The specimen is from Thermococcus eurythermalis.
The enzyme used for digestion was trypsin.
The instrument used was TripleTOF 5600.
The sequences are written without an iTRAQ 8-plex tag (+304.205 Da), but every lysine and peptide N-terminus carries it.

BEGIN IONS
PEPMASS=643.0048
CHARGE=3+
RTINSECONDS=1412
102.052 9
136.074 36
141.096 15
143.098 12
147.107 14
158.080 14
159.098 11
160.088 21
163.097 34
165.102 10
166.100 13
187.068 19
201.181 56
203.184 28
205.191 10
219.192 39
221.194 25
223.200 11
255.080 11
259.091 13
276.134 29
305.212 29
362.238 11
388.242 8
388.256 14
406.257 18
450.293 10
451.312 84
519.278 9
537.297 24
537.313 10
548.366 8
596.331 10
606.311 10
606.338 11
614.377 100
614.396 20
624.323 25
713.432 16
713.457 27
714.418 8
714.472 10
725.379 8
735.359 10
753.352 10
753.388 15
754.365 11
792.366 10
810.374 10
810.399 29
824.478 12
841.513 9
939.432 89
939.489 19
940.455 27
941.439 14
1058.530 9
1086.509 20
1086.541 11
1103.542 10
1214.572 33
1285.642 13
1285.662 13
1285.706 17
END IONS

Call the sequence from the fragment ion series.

The precursor at m/z 643.0048 with charge 3+ has a neutral mass of 1925.993 Da.

y ions in order from the C-terminus, measured from water plus a proton (19.018):
y1 451.312: +432.294 = K(+304.21)
y2 614.377: +163.065 = Y
y3 713.457: +99.080 = V
y4 841.513: +128.056 = Q
What is left from the last y ion to MH+: 1085.49 = an open gap

b series, read from the N-terminus, beginning at a proton (1.007):
b1 406.257: +405.250 = T with the terminal +304.21
b2 537.297: +131.040 = M
b3 624.323: +87.026 = S
b? 810.399: +186.076 = a gap, perhaps W, or A + D, or E + G
b? 939.432: +129.033 = E
b? 1086.509: +147.077 = F
b? 1214.572: +128.063 = Q
Taking water and the last b ion from MH+ leaves 694.42 = an open gap

Result: TMS{186.076}EFQVYK, incomplete where a mass is shown.

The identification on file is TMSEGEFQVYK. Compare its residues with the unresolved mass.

186.076 = EG (calculated 186.064)
Its calculated mass is 1926.002 Da, and the precursor gives 1925.993.

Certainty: 99%
Annotation:
614.377 → y2
939.432 → b6
451.312 → y1
136.074 → imm Y
1214.572 → b8
810.399 → b5
305.212 → cleaved tag
276.134 → int. FQ
713.457 → y3
624.323 → b3
537.297 → b2
1086.509 → b7
406.257 → b1
753.388 → b4
1285.662 → y8-H2O
824.478 → y4-NH3
596.331 → a3
606.311 → b3-H2O
735.359 → b4-H2O
841.513 → y4
725.379 → a4